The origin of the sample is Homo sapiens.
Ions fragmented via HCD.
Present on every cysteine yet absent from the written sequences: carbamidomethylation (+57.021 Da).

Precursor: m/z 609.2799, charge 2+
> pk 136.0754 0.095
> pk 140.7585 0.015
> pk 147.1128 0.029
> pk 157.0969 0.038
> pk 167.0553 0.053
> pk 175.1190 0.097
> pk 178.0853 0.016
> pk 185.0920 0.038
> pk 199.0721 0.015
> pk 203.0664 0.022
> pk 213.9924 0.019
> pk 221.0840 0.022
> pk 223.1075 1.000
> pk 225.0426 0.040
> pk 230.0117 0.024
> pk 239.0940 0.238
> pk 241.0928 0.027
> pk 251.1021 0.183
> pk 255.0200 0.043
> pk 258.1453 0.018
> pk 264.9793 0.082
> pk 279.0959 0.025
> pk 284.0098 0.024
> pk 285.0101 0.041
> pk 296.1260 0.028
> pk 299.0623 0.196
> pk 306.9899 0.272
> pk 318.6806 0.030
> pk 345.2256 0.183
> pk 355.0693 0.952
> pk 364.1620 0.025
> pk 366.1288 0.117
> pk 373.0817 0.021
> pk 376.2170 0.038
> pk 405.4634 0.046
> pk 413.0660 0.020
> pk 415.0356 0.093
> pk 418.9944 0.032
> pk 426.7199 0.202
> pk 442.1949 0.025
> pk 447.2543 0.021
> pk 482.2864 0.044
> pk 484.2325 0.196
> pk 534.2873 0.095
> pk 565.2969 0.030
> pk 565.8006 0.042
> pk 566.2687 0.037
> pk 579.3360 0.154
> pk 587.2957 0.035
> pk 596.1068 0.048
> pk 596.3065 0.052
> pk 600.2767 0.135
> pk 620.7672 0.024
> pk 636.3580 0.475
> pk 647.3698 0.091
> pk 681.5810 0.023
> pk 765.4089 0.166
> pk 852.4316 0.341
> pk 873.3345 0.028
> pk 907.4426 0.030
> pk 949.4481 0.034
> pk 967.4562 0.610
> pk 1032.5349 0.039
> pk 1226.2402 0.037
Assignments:
m/z 223.1075: a(2)
m/z 967.4562: y(9)
m/z 636.3580: y(6)
m/z 852.4316: y(8)
m/z 426.7199: y(8)++
m/z 484.2325: y(9)++
m/z 251.1021: b(2)
m/z 345.2256: y(3)
m/z 765.4089: y(7)
m/z 579.3360: y(5)
m/z 600.2767: precursor-H2O++
m/z 366.1288: b(3)
m/z 175.1190: y(1)
m/z 136.0754: Y immonium
m/z 482.2864: y(4)
m/z 949.4481: y(9)-H2O
m/z 318.6806: y(6)++
m/z 873.3345: b(8)
m/z 279.0959: internal YD
m/z 203.0664: internal DS
Proposed sequence: SYDSEGPHGLR (99%)
Mass error: -1.7 ppm
Matched intensity: 57%
Species: Homo sapiens
Precursor neutral mass: 1216.545 Da
Order taken from the database: S1-Y2, G9-L10